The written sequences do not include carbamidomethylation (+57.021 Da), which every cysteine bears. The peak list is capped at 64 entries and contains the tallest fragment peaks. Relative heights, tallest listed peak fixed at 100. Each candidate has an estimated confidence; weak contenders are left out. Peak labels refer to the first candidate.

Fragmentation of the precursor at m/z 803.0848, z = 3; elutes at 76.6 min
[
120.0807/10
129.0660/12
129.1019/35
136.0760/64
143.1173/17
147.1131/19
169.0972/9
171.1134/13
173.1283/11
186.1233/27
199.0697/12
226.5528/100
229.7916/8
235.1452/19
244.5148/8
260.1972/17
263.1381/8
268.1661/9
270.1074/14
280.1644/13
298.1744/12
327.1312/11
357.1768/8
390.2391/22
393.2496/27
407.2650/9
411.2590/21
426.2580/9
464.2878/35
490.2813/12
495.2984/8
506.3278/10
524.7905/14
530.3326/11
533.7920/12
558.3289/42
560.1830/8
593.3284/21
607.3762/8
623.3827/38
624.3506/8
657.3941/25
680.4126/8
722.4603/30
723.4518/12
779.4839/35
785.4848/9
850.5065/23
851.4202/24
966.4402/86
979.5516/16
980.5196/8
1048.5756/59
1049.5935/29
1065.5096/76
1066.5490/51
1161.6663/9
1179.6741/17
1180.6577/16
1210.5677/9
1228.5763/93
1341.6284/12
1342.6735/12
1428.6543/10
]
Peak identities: 147.1131 [y(1)]; 260.1972 [y(2)]; 407.2650 [y(3)]; 464.2878 [y(4)]; 593.3284 [y(5)]; 851.4202 [y(7)]; 966.4402 [y(8)]; 1065.5096 [y(9)]; 1228.5763 [y(10)]; 171.1134 [b(2)]; 623.3827 [b(7)]; 722.4603 [b(8)]; 779.4839 [b(9)]; 390.2391 [b(9)++]; 850.5065 [b(10)]; 979.5516 [b(11)]; 490.2813 [b(11)++]; 533.7920 [b(12)++]; 1179.6741 [b(13)]; 129.1019 [y(1)-H2O]; 1210.5677 [y(10)-H2O]; 1048.5756 [b(12)-H2O]; 524.7905 [b(12)-H2O++]; 1161.6663 [b(13)-H2O]; 143.1173 [a(2)]; 129.0660 [GA internal]; 169.0972 [PA internal]; 186.1233 [GK internal]; 235.1452 [YV-CO internal]; 263.1381 [YV internal]; 268.1661 [PAV internal]; 357.1768 [VGAE internal]; 120.0807 [imm(F)]; 136.0760 [imm(Y)]
Best candidate: GLGKPAVVGAESIYVDEEEGFLK - 0.99
Modifications: none
Formula: C109H171N25O36
Mass error: +0.3 ppm
Matched intensity: 63%
Cleavages seen: 16 of 22
Protein: Pyruvate, phosphate dikinase (SAMN02745226_00613, A0A1M7S7Q3)
Protein's organism: Fervidobacterium gondwanense

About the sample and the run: Sample organism: Fervidobacterium gondwanense DSM 13020. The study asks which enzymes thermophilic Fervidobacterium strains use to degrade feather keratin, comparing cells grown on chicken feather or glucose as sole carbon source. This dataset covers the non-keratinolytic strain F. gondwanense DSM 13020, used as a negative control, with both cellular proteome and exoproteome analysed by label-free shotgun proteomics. Sample conditions: strain: DSM 13020; genome: CP126501. The peptides come from proteins digested with trypsin. Spectra from Orbitrap Exploris 480.